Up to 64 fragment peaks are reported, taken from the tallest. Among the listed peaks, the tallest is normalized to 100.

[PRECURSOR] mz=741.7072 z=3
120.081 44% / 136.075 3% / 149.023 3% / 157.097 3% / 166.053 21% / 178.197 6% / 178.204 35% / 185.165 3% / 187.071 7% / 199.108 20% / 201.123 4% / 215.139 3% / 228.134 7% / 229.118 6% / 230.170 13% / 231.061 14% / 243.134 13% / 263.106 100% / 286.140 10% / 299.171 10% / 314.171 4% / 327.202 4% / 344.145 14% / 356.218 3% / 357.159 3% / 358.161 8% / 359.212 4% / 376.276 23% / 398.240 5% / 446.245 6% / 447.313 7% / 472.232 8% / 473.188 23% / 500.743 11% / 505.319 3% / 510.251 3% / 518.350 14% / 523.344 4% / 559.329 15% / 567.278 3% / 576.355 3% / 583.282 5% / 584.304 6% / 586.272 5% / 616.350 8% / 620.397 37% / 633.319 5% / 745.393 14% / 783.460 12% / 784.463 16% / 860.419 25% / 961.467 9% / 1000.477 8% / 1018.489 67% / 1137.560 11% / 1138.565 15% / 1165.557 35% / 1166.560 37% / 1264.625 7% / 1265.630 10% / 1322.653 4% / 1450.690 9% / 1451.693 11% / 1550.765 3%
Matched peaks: 263.106: y2, 1018.489: b8, 120.081: imm F, 1166.560: b9+i, 1165.557: b9, 860.419: b6, 166.053: y1, 199.108: y2-CH4SO, 559.329: b3, 1138.565: a9+i, 745.393: b5, 230.170: tag ion, 1451.693: b12+i, 1137.560: a9, 1265.630: b10+i, 299.171: internal LNA, 286.140: internal VGE, 1450.690: b12, 961.467: b7, 616.350: b4, 1000.477: b8-H2O, 1264.625: b10, 187.071: internal GE, 228.134: internal LN, 446.245: b2, 229.118: internal EV, 398.240: internal VLNA, 201.123: internal SL, 359.212: b1, 327.202: internal VLN, 157.097: internal VG
Likeliest peptide: [TMT6plex]-ESLGEDTGFVGEVLNAIPM[Oxidation], probability 0.98
Modified residues: a TMT 6/10/11-plex tag on the N-terminus and oxidation on M19; Elemental formula: C94[13C]4H156N21[15N]O34S; Monoisotopic mass: 2222.0980 Da; Precursor mass error: +0.8 ppm; Bond coverage: 13 of 18; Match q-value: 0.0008; Protein match: Cytochrome P450 2D26 (Cyp2d26, Q8CIM7); Species: Mus musculus; Stretches of unproven order: G11-E12, V13-I17

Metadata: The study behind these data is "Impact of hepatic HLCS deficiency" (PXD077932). Material from Mus musculus was analysed. Sample details: run type: fraction series; material: liver; genotype: Hlcs floxed; time: 24 h fasted; tmt mix: eGFP-injected control and iCre-injected Hlcs liver knockout; fraction: 13. Protease used: trypsin. Note that the data were acquired on Orbitrap Fusion Lumos with HCD fragmentation.